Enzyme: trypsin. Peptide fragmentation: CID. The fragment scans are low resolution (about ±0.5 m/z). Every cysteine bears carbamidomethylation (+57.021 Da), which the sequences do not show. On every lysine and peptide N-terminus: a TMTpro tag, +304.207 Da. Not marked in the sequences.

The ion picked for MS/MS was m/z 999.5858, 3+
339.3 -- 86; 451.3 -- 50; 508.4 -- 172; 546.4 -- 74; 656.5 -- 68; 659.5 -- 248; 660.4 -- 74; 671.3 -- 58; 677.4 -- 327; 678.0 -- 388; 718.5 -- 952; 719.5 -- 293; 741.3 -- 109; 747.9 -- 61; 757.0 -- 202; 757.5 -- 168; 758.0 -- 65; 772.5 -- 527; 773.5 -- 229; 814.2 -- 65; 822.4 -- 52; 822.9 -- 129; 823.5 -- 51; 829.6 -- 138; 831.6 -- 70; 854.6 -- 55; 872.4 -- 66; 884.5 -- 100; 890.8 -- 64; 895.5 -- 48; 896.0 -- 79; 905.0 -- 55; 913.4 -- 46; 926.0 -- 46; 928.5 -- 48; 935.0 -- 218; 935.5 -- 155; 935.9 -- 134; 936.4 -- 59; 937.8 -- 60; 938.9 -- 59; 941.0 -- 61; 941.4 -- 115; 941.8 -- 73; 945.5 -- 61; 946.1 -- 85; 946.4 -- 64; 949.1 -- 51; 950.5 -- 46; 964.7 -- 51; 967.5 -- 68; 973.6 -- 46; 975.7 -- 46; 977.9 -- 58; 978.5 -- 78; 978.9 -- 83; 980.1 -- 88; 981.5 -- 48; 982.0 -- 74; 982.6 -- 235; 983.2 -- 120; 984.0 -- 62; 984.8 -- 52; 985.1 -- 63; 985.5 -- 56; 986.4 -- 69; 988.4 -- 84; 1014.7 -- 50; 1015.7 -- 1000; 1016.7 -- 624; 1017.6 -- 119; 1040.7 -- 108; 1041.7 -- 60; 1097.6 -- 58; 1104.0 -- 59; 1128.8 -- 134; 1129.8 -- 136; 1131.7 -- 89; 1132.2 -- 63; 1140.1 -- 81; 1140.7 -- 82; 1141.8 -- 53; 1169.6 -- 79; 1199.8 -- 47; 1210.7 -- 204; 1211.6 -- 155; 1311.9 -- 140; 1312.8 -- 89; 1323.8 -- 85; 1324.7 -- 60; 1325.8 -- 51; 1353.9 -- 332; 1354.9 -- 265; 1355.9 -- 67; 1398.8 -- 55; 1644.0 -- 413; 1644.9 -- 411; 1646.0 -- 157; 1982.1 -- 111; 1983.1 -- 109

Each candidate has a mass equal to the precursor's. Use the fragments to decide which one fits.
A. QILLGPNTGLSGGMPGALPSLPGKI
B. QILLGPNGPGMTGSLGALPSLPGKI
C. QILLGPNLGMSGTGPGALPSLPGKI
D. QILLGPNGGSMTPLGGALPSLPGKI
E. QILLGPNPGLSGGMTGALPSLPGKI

Choose A, QILLGPNTGLSGGMPGALPSLPGKI. How many b and y ions does each candidate match? 21 for A, 17 for B, 18 for C, 16 for D and 15 for E.

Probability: 0.99
Assignments: 508.4 -> y7^2+; 659.5 -> b3; 660.4 -> b3 isotope; 677.4 -> y11^2+; 718.5 -> y4; 719.5 -> y4 isotope; 747.9 -> b13-H2O^2+; 757.0 -> b13^2+; 772.5 -> b4; 773.5 -> b4 isotope; 822.9 -> b14^2+; 829.6 -> b5; 831.6 -> y5; 926.0 -> b17-H2O^2+; 928.5 -> y17^2+; 935.0 -> b17^2+; 978.9 -> y18^2+; 982.6 -> b18-H2O^2+; 1015.7 -> y7; 1016.7 -> y7 isotope; 1040.7 -> b7; 1041.7 -> b7 isotope; 1128.8 -> y8; 1140.1 -> b21^2+; 1141.8 -> b8; 1199.8 -> y9; 1311.9 -> b10; 1312.8 -> b10 isotope; 1353.9 -> y11; 1354.9 -> y11 isotope; 1398.8 -> b11; 1644.0 -> b14; 1644.9 -> b14 isotope; 1982.1 -> b18; 1983.1 -> b18 isotope